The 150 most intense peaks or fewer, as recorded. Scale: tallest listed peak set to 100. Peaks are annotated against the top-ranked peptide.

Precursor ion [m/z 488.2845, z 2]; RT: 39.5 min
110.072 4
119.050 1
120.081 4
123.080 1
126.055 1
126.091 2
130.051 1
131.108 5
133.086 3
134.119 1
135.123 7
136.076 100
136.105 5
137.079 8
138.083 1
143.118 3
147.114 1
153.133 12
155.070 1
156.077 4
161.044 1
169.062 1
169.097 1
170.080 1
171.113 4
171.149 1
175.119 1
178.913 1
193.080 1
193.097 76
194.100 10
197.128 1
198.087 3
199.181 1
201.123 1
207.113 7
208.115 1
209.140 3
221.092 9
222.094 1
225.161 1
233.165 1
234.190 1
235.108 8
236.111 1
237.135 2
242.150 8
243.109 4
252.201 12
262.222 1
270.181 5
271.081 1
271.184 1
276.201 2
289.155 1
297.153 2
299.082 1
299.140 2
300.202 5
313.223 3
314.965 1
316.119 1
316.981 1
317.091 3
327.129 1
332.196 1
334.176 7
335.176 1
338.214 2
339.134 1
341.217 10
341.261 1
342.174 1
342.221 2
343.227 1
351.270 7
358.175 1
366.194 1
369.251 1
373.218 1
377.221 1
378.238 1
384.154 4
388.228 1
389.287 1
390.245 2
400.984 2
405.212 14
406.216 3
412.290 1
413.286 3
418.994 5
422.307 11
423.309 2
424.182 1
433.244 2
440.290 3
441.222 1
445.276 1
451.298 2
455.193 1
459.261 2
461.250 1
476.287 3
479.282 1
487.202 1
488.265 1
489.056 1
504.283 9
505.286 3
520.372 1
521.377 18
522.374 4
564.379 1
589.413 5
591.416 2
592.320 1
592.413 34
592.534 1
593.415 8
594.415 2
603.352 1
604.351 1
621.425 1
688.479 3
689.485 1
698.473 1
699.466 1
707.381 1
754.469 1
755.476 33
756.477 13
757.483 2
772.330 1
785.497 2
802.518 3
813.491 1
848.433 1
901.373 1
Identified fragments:
135.12 y(1)-H2O
136.08 Y immonium
136.11 y(1)-NH3
137.08 Y immonium M+1
138.08 Y immonium M+2
143.12 int(AV-CO)
153.13 y(1)
171.11 int(AV)
193.10 a(2)
194.10 a(2) M+1
207.11 int(YA-CO)
208.12 int(YA-CO) M+1
221.09 b(2)
222.09 b(2) M+1
234.19 y(2)-H2O
235.11 int(YA)
236.11 int(YA) M+1
242.15 int(AVA)
252.20 y(2)
270.18 int(VAV)
271.18 int(VAV) M+1
334.18 int(YAV)
341.22 int(AVAV)
342.22 int(AVAV) M+1
343.23 int(AVAV) M+2
351.27 y(3)
369.25 int(VAVV)
378.24 y(7)^2
384.15 b(3)
405.21 int(YAVA)
406.22 int(YAVA) M+1
422.31 y(4)
423.31 y(4) M+1
455.19 b(4)
479.28 p-H2O^2
521.38 y(5)
592.41 y(6)
593.42 y(6) M+1
594.42 y(6) M+2
755.48 y(7)
756.48 y(7) M+1
757.48 y(7) M+2
Candidates, best first:
* GYYAVAVVK[Label:13C(6)]: 99%
Modified residues: a heavy SILAC label on K9
Molecular formula: C41[13C]6H72N10O12
Intensity explained: 73%
Cleavages seen: 7 of 8
Order not shown by the fragments: G1-Y2

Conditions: Biological source: Mus musculus. Recorded for this sample: material: liver; genotype: Acsf3 knockdown (sh-Acsf3); time: 21 hour; extract: anti-malonyl-lysine antibody enrichment; spike-in: heavy SILAC liver reference mix. Proteins were subjected to digestion with trypsin. Setup: Orbitrap Exploris 480, HCD.